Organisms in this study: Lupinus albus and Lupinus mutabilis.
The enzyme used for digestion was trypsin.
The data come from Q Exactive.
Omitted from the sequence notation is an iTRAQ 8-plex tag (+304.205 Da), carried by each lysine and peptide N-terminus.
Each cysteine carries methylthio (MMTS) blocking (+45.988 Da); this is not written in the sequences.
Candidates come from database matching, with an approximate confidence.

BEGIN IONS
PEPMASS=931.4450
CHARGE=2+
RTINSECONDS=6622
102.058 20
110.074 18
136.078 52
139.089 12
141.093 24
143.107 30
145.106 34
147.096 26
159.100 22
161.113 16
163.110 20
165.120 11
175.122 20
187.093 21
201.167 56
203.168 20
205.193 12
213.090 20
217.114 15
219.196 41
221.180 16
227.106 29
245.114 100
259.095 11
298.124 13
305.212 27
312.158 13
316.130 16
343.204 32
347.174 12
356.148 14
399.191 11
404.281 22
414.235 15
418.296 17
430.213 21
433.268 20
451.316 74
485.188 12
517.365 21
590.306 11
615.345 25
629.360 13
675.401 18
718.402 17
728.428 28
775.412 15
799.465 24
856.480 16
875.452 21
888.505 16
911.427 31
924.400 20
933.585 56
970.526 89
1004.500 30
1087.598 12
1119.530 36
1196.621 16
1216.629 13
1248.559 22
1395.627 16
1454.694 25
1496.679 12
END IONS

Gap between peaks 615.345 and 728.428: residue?
Gap of 113.083 observed, consistent with residue mass 113.084 for leucine or isoleucine (L/I).

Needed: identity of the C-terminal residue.
E, glutamate.

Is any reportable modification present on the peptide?
No reportable modification.

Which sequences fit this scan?
FYLAGNPEEEYPE
ID confidence: almost certain, 99%

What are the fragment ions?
[(245.11, "y2"), (615.35, "b2"), (728.43, "b3"), (799.47, "b4"), (856.48, "b5"), (970.53, "b6"), (1196.62, "b8"), (1454.69, "b10"), (227.11, "y2-H2O"), (485.19, "int. PEEE"), (136.08, "Y immonium"), (305.21, "tag ion")]

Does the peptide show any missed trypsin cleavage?
Count: 0.

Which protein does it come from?
Putative 11-S seed storage protein, plant (Lalb_Chr02g0152421, A0A6A4R015, Lupinus albus), residues 221 to 233 (not unique: other genes encoding it, 1).

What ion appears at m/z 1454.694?
The peak at m/z 1454.694 is b10: the first 10 residues (FYLAGNPEEE), charge 1+.